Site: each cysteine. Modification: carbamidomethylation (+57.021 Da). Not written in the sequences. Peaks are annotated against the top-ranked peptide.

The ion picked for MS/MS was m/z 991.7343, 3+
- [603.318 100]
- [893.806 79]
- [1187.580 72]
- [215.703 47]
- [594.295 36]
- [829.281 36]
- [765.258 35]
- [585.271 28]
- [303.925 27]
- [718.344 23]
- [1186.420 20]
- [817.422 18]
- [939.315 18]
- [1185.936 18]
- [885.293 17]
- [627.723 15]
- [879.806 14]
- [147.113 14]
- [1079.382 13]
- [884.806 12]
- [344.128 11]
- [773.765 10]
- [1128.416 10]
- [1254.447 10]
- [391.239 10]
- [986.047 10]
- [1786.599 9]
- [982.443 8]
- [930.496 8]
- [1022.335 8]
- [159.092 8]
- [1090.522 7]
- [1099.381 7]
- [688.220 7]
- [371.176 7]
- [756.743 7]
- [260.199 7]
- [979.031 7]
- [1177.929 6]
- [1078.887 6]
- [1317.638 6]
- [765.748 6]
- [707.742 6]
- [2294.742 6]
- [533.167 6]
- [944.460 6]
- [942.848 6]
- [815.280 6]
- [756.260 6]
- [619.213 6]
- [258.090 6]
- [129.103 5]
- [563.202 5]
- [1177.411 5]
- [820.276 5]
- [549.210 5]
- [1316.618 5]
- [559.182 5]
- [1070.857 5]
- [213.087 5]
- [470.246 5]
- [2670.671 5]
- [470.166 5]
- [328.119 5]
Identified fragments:
* 147.113 = y1+ +K
* 260.199 = y2+ +I
* 391.239 = y3+ +M
* 603.318 = y5+ +PD
* 718.344 = y6+ +D
* 817.422 = y7+ +V
* 930.496 = y8+ +L
* 1090.522 = y9+ +C
* 1187.580 = y10+ +P
* 594.295 = y10++
* 1316.618 = y11+ +E
* 559.182 = b4+
* 688.220 = b5+ +E
* 939.315 = b8+ +GGH
* 470.166 = b8++
* 563.202 = b9++ +W
* 1254.447 = b10+ +E
* 627.723 = b10++
* 707.742 = b11++ +C
* 765.258 = b12++ +D
* 829.281 = b13++ +Q
* 1786.599 = b14+ +E
* 893.806 = b14++
* 1022.335 = b16++ +PC
* 1078.887 = b17++ +L
* 1128.416 = b18++ +V
* 1185.936 = b19++ +D
* 129.103 = y1-H2O+
* 756.260 = b12-H2O++
* 820.276 = b13-H2O++
* 884.806 = b14-H2O++
* 885.293 = b14-NH3++
* 1177.411 = b19-NH3++
* 986.047 = precursor-NH3+++
* 213.087 = internal-DP
* 258.090 = internal-PC
* 344.128 = internal-PDM
* 371.176 = internal-PCL
* 470.246 = internal-PCLV
* 533.167 = internal-ECDQ
* 585.271 = internal-PCLVD
* 159.092 = immonium W
* 1079.382 = b17++ isotope
Possible peptides:
#1 CTCHEGGHWECDQEPCLVDPDMIK (very strong)
Mods: only the fixed ones; Molecular formula: C121H181N35O43S5; Precursor mass error: +5.2 ppm; Backbone bonds with an ion: 17 of 23; Species: Mus musculus; Observed mass: 2972.181 Da

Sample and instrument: The origin of the sample is Mus musculus. Conditions of this sample: genotype: wild type; health: healthy. Digestion: trypsin. Run on Q Exactive HF-X, fragmented with HCD.